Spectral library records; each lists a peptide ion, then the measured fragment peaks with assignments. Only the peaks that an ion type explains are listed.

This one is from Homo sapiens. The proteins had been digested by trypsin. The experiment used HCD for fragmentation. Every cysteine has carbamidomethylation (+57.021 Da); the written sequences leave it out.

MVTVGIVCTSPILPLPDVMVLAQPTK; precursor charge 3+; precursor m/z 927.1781
• 147.113; 8 = y(1)+
• 183.149; 89 = int(PI-CO)
• 185.092; 6 = int(SP)
• 201.123; 6 = int(VT)
• 203.121; 27 = a(2)+
• 211.144; 55 = int(PI)
• 213.087; 36 = int(PD)
• 231.116; 24 = b(2)+
• 298.176; 6 = int(SPI)
• 312.155; 40 = int(PDV)
• 314.153; 19 = b(3)-H2O+
• 324.228; 18 = int(PIL)
• 332.163; 15 = b(3)+
• 345.213; 50 = y(3)+
• 413.220; 13 = b(4)-H2O+
• 423.225; 8 = int(PLPD)
• 443.195; 19 = int(PDVM)
• 455.263; 11 = y(4)-H2O+
• 456.244; 18 = y(4)-NH3+
• 470.244; 7 = b(5)-H2O+
• 473.272; 12 = y(4)+
• 488.253; 9 = b(5)+
• 522.293; 8 = int(PLPDV)
• 542.262; 20 = int(PDVMV)
• 544.310; 29 = y(5)+
• 583.328; 27 = b(6)-H2O+
• 599.828; 33 = y(11)++
• 601.338; 22 = b(6)+
• 655.346; 15 = int(PDVMVL)
• 657.393; 38 = y(6)+
• 682.398; 11 = b(7)-H2O+
• 700.407; 15 = b(7)+
• 756.461; 27 = y(7)+
• 887.501; 30 = y(8)+
• 986.573; 16 = y(9)+
• 1030.506; 19 = b(10)-H2O+
• 1048.512; 7 = b(10)+
• 1101.591; 9 = y(10)+
• 1198.649; 100 = y(11)+
• 1258.649; 8 = b(12)+
• 1408.785; 68 = y(13)+
How sure: confident

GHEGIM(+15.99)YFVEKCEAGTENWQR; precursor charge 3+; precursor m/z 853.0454
• 120.081; 9 = imm. F
• 136.075; 16 = imm. Y
• 167.092; 26 = a(2)+
• 175.119; 20 = y(1)+
• 195.087; 100 = b(2)+
• 267.110; 8 = int(HE)
• 306.120; 9 = b(3)-H2O+
• 324.130; 41 = b(3)+
• 381.151; 17 = b(4)+
• 458.175; 9 = int(M(+15.99)YF)
• 466.238; 16 = a(5)+
• 494.235; 20 = b(5)+
• 603.297; 19 = y(4)+
• 641.269; 17 = b(6)+
• 689.817; 8 = y(11)++
• 690.317; 9 = y(11)++ isotope
• 804.328; 14 = b(7)+
• 833.394; 13 = y(6)+
• 890.411; 46 = y(7)+
• 951.402; 16 = b(8)+
• 961.447; 54 = y(8)+
• 1090.489; 44 = y(9)+
• 1250.520; 56 = y(10)+
• 1378.623; 23 = y(11)+
• 1507.661; 25 = y(12)+
• 1606.741; 9 = y(13)+
How sure: confident